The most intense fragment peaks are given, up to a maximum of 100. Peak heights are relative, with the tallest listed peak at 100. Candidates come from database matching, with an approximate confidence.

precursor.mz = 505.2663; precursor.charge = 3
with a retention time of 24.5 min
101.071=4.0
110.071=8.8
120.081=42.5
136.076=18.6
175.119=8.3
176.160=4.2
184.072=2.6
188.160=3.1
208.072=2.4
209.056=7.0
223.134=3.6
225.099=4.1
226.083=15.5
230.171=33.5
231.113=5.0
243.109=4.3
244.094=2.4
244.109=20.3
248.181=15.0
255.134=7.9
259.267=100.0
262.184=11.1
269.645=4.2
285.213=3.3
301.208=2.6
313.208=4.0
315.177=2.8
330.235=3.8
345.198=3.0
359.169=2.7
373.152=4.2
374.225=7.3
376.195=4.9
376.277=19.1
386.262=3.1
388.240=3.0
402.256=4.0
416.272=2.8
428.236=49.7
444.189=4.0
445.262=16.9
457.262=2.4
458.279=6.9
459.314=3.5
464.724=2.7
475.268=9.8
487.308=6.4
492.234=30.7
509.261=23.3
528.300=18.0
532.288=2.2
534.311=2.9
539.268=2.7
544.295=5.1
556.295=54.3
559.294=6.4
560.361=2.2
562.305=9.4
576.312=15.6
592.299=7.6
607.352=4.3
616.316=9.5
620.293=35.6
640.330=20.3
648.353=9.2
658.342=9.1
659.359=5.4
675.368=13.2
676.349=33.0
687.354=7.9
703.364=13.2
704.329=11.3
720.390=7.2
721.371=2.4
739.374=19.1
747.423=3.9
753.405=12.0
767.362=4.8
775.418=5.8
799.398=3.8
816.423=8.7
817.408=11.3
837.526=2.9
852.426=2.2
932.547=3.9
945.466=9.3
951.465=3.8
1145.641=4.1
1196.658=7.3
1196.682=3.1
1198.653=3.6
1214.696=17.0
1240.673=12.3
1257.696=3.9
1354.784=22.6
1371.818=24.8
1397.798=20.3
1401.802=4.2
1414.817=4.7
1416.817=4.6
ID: (+229.16)-ASSSNVYTVSNR
Probability correct: 0.90
PTMs: a TMT 6/10/11-plex tag on the N-terminus
Precursor mass error: +2.3 ppm
Bond coverage: 9 of 11
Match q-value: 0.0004
Protein match: Pectate lyase (pel, P39116)
Organism: Bacillus subtilis
Neutral mass: 1512.777 Da
Residues whose order the peaks leave open: T8-V9, S10-N11
Fragment matches: 136.076 Imm-Y; 175.119 y1+; 230.171 intact tag; 301.208 b1+; 359.169 y3-NH3+; 376.195 y3+; 388.240 b2+; 457.262 b3-H2O+; 475.268 b3+; 534.311 a4+; 544.295 b4-H2O+; 562.305 b4+; 576.312 y5+; 648.353 a5+; 658.342 b5-H2O+; 676.349 b5+; 721.371 y6-H2O+; 739.374 y6+; 747.423 a6+; 775.418 b6+

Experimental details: The specimen is from Bacillus subtilis PY79. The sample: strain: PY79; material: mature spores; extract: high pH reversed-phase peptide fraction; fraction: 3. The enzyme used for digestion was trypsin. The mass spectrometer was Orbitrap Fusion.